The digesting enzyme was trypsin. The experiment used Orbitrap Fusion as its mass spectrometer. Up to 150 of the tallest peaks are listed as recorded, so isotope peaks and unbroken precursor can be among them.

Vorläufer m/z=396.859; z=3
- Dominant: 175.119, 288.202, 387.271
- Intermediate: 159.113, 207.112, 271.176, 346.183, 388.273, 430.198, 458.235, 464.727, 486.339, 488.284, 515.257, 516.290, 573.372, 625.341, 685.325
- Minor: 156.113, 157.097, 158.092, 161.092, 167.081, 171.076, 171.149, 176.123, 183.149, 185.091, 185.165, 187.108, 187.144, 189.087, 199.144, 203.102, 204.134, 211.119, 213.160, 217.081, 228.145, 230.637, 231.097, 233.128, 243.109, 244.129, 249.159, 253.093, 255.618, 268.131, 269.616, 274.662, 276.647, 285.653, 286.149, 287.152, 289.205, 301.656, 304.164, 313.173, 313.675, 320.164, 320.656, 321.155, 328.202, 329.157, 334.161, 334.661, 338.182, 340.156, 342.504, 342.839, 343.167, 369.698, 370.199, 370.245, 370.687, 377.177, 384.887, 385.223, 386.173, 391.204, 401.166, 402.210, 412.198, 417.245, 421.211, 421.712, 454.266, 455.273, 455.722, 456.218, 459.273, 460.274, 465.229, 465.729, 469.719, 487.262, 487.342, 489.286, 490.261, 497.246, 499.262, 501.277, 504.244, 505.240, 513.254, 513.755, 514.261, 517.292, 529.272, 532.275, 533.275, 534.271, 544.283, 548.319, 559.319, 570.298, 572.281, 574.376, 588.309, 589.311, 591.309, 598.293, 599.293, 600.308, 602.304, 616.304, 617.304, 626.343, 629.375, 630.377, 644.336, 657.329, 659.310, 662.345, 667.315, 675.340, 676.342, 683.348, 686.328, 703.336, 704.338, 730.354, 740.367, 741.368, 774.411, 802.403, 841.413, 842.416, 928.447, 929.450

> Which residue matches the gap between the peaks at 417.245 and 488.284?
Gap of 71.039 observed, consistent with residue mass 71.037 for alanine (A).

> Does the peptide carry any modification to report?
No, none.

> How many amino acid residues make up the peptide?
It has 10 residues.

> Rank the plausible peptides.
YPSTDHAELR
Estimated confidence: 99%
Also possible: nothing close

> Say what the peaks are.
175.119 y1, 288.202 y2, 417.245 y3, 488.284 y4, 625.341 y5, 313.173 y5^2+, 740.367 y6, 370.687 y6^2+, 841.413 y7, 421.211 y7^2+, 928.447 y8, 464.727 y8^2+, 513.254 y9^2+, 342.504 y9^3+, 158.092 y1-NH3, 271.176 y2-NH3, 455.722 y8-H2O^2+, 456.218 y8-NH3^2+, 504.244 y9-H2O^2+, 233.128 a2, 401.166 internal-PSTD, 176.123 y1 13C, 289.205 y2 13C, 313.675 y5^2+ 13C, 342.839 y9^3+ 13C, 421.712 y7^2+ 13C, 465.229 y8^2+ 13C, 465.729 y8^2+ 13C2, 489.286 y4 13C, 513.755 y9^2+ 13C, 514.261 y9^2+ 13C2, 626.343 y5 13C, 741.368 y6 13C, 842.416 y7 13C, 929.450 y8 13C
Likely interfering peptide: ARTEGTSVVLR/3 at m/z 396.89, with 228.145 b2, 387.271 y3, 458.235 b4, 486.339 y4, 515.257 b5, 573.372 y5, 616.304 b6, 703.336 b7, 802.403 b8